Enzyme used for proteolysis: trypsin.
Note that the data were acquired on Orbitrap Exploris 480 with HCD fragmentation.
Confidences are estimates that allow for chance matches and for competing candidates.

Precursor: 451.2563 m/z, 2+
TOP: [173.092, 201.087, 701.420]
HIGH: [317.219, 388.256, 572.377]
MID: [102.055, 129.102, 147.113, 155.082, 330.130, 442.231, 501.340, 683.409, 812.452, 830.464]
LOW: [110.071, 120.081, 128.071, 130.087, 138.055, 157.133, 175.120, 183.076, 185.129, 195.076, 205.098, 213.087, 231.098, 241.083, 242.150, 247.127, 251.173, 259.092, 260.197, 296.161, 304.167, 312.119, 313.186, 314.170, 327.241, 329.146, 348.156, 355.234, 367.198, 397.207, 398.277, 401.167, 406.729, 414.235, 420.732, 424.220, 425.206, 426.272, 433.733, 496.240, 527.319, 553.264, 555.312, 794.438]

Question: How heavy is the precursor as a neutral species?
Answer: Neutral mass = 2 × (m/z − 1.00728) = 900.498 Da.

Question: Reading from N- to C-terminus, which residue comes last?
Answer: Lysine, written K.

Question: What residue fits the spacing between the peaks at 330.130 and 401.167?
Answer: The observed gap, 71.037, agrees with the residue mass of alanine (A), 71.037.

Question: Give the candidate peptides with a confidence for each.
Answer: AEEALAGLK 0.99

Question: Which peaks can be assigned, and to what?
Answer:
y1: 147.11
y2: 260.20
y3: 317.22
y4: 388.26
y5: 501.34
y5(2+): 251.17
y6: 572.38
y7: 701.42
y8: 830.46
b2: 201.09
b3: 330.13
b4: 401.17
y1-H2O: 129.10
y1-NH3: 130.09
y7-H2O: 683.41
y8-H2O: 812.45
y8-H2O(2+): 406.73
b2-H2O: 183.08
b3-H2O: 312.12
b5-H2O: 496.24
a2: 173.09
int. AL-CO: 157.13
int. AL: 185.13
int. EE-CO: 231.10
int. EE-H2O: 241.08
int. LAG: 242.15
int. EE: 259.09
int. EAL-H2O: 296.16
int. ALAG: 313.19
int. EAL: 314.17
int. LAGL: 355.23
imm(E): 102.06

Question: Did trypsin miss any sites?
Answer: No.

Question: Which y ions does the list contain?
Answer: y1, y2, y3, y4, y5, y6, y7 and y8.